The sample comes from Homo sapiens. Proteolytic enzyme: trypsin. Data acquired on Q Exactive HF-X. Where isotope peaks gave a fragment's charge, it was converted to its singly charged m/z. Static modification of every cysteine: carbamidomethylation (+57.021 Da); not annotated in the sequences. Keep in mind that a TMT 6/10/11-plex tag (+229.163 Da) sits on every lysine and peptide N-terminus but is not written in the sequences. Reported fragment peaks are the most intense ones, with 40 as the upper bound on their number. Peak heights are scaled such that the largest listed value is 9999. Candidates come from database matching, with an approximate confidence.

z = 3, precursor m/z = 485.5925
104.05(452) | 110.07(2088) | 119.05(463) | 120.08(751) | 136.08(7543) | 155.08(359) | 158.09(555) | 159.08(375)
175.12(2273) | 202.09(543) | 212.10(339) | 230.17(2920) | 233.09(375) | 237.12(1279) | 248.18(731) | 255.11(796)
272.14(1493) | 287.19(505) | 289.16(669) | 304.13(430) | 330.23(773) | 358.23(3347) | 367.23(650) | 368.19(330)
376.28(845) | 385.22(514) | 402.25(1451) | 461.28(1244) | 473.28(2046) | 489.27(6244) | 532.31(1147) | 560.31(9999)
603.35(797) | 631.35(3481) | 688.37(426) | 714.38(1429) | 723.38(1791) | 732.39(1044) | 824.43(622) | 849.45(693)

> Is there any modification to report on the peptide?
No, nothing to report.

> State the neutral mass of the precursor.
1453.756 Da, calculated as (m/z − 1.00728) × 3.

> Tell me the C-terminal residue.
R, arginine.

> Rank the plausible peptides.
GAMAATYSALNR (confidence 0.99)

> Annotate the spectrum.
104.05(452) immonium M | 110.07(2088) ? | 119.05(463) ? | 120.08(751) ? | 136.08(7543) immonium Y | 155.08(359) ? | 158.09(555) y1-NH3 | 159.08(375) int SA
175.12(2273) y1 | 202.09(543) ? | 212.10(339) ? | 230.17(2920) tag ion | 233.09(375) ? | 237.12(1279) ? | 248.18(731) ? | 255.11(796) ?
272.14(1493) y2-NH3 | 287.19(505) b1 | 289.16(669) y2 | 304.13(430) ? | 330.23(773) a2 | 358.23(3347) b2 | 367.23(650) ? | 368.19(330) ?
376.28(845) ? | 385.22(514) y3-NH3 | 402.25(1451) y3 | 461.28(1244) a3 | 473.28(2046) y4 | 489.27(6244) b3 | 532.31(1147) a4 | 560.31(9999) b4
603.35(797) a5 | 631.35(3481) b5 | 688.37(426) ? | 714.38(1429) b6-H2O | 723.38(1791) y6 | 732.39(1044) b6 | 824.43(622) y7 | 849.45(693) ?

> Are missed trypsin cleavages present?
The peptide contains none.

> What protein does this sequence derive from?
Ribosomal protein S6 kinase alpha-3 (RPS6KA3, P51812), residues 701 to 712.

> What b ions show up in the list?
b1, b2, b3, b4, b5 and b6.

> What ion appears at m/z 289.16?
m/z: 289.16 | Ion: y2 | Description: the last 2 residues (NR), charge 1+